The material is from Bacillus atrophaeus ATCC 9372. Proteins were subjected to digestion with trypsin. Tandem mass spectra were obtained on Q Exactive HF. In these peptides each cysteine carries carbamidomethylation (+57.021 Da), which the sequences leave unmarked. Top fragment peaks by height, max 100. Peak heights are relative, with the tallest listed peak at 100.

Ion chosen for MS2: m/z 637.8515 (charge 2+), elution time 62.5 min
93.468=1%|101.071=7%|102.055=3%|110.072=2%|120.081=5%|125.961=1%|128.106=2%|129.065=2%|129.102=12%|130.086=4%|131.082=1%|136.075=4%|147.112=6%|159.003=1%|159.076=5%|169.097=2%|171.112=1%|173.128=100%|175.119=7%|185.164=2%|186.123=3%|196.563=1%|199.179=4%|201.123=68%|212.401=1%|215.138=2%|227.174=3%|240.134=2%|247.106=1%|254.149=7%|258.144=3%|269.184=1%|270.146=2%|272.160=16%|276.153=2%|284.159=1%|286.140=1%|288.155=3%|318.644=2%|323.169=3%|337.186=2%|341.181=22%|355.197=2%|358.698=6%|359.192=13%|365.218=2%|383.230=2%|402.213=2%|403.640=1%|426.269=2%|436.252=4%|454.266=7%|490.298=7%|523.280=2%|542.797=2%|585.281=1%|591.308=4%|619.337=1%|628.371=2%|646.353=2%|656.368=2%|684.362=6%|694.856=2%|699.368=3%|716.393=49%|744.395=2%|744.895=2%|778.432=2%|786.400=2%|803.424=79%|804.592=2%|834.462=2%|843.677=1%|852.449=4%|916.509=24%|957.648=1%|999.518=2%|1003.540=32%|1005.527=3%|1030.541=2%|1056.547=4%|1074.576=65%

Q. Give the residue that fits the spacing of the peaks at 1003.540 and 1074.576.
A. The residue matching the gap of 71.036 is alanine (A), residue mass 71.037.

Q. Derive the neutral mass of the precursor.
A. (m/z − 1.00728) × 2 = 1273.688 Da.

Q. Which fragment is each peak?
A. y1+ (175.119); y4+ (490.298); y5+ (619.337); y6+ (716.393); y6++ (358.698); y7+ (803.424); y7++ (402.213); y8+ (916.509); y9+ (1003.540); y10+ (1074.576); b2+ (201.123); b3+ (272.160); b4+ (359.192); y6-NH3+ (699.368); y7-NH3+ (786.400); b3-H2O+ (254.149); b4-H2O+ (341.181); b5-H2O+ (454.266); a2+ (173.128); int AS-CO (131.082); int AS (159.076); int VA (171.112); int TI (215.138); int VAS-H2O (240.134); int VAS (258.144); int SIS-H2O (270.146); int SIS (288.155); immonium E (102.055)

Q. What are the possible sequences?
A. TVASISPETTIR
Posterior probability: 99%

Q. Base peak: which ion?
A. Peak m/z 173.128 -> a2+: the first 2 residues (TV), charge 1+, minus CO.

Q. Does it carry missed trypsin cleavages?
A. No missed sites.

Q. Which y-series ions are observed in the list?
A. y1, y4, y5, y6, y7, y8, y9 and y10.

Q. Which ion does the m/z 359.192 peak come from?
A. Ion: b4+. m/z: 359.192. Corresponds to the first 4 residues (TVAS), charge 1+.